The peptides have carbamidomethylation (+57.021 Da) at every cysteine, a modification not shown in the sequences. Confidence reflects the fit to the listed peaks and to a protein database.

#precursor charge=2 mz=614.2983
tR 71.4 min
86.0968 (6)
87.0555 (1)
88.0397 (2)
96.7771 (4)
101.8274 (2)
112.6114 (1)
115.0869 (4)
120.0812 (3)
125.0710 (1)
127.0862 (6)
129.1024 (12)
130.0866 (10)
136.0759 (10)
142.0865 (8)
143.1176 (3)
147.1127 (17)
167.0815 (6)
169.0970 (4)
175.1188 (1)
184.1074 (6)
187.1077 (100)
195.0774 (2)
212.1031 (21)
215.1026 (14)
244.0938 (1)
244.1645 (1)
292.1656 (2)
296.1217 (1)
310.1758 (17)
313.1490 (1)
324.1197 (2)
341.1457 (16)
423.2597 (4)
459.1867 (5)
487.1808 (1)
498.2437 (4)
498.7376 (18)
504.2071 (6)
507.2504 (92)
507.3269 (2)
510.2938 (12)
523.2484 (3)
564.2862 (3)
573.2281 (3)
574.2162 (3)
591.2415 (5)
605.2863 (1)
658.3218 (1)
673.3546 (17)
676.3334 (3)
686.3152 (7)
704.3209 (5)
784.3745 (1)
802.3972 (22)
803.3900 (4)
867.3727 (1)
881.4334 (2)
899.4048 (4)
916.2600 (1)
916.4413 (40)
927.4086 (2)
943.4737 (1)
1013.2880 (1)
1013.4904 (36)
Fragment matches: 86.0968 -> immonium L/I | 87.0555 -> immonium N | 88.0397 -> a1 | 129.1024 -> y1-18 | 130.0866 -> y1-17 | 136.0759 -> immonium Y | 147.1127 -> y1 | 184.1074 -> int PN-28 | 187.1077 -> a2 | 212.1031 -> int PN | 215.1026 -> b2 | 244.0938 -> int NE | 292.1656 -> y2-18 | 310.1758 -> y2 | 341.1457 -> int PNE | 423.2597 -> y3 | 498.2437 -> y8-18^2 | 498.7376 -> y8-17^2 | 504.2071 -> int PNEY | 507.2504 -> y8^2 | 510.2938 -> y4 | 591.2415 -> int PNEYS | 605.2863 -> p-18^2 | 673.3546 -> y5 | 704.3209 -> int PNEYSI | 802.3972 -> y6 | 916.4413 -> y7 | 1013.4904 -> y8
Sequences that fit:
1. DVPNEYSIYK (99%)
Modifications: none | Chemical formula: C56H82N12O19 | Theoretical neutral mass: 1226.5819 Da | Matched intensity: 84% | From protein: D-alanyl-D-alanine carboxypeptidase DacA (dacA, P0AEB4) | Position in protein: 204-213 | Protein's organism: Escherichia coli | Observed mass: 1226.582 Da

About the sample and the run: Species listed for the study: Escherichia coli and Bacillus subtilis subsp. subtilis 6051-HGW. Cell pellets lysed in SDS/DTT buffer at 95 °C, FASP tryptic digestion; 400-800 ng peptides on C18 precolumn and 50 cm PepMap C18 column, 140 min gradient, Q Exactive Plus, MS1 resolution 70,000, data-dependent MS/MS. The sample: strain: K12; material: cells; medium: M9 minimal medium with glucose; treatment: glucose-2-13C labeling; dose: 0% 13C2 glucose (natural abundance). The protease here was trypsin. MS instrument: Q Exactive Plus | fragmentation: HCD.